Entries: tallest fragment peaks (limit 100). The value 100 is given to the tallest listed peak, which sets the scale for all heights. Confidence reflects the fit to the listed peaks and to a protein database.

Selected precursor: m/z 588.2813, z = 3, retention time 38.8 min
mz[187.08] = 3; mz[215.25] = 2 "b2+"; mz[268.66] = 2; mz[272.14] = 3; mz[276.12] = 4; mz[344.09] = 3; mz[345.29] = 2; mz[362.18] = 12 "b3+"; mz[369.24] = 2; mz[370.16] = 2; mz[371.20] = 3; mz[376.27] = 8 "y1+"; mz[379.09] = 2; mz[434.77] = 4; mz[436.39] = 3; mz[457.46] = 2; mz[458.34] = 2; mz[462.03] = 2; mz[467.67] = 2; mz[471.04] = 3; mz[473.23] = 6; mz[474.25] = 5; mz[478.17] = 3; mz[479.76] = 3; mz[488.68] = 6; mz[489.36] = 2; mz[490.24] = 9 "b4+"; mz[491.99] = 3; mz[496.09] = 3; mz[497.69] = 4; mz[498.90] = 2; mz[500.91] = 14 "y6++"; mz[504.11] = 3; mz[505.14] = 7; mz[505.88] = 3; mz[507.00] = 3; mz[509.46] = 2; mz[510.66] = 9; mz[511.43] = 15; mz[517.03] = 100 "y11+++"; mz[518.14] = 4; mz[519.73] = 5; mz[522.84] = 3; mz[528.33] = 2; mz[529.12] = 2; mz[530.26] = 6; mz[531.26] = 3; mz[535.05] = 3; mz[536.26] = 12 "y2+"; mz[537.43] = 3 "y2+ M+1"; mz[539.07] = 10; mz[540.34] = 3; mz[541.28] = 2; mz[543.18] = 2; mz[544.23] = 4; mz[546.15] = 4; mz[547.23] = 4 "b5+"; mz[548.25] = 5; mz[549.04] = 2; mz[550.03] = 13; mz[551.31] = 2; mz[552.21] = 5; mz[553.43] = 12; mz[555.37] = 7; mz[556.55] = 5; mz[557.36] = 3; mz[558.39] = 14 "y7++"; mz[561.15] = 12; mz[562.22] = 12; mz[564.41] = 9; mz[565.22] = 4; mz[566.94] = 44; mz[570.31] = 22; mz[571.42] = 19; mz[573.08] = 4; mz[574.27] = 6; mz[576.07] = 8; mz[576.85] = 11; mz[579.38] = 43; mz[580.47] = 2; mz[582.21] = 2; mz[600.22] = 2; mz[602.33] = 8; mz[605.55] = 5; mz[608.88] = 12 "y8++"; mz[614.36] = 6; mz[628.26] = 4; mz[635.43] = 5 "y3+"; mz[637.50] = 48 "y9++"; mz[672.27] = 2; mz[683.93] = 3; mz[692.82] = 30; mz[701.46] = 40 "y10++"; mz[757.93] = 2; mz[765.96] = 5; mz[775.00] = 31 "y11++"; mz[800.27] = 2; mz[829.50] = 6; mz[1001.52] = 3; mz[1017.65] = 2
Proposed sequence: DVM(ox)QGTDEHVVC(cam)K(tmt) (confidence 99%)
Calculated mass: 1761.8229 Da | Intensity explained: 38% | Protein's organism: Homo sapiens | Precursor neutral mass: 1761.822 Da

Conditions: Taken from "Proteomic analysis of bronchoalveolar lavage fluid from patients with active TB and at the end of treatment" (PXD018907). The sample analysed here came from Homo sapiens. Conditions of this sample: material: bronchoalveolar lavage fluid supernatant; mixed groups: active TB pretreatment and end of treatment in one TMT set; extract: albumin and IgG depleted, C18 StageTip fractionated peptides; fraction: fraction 1. The digestion used trypsin. Measured on Orbitrap Fusion Lumos (CID). Fragment masses are of low resolution, good to about 0.5 m/z.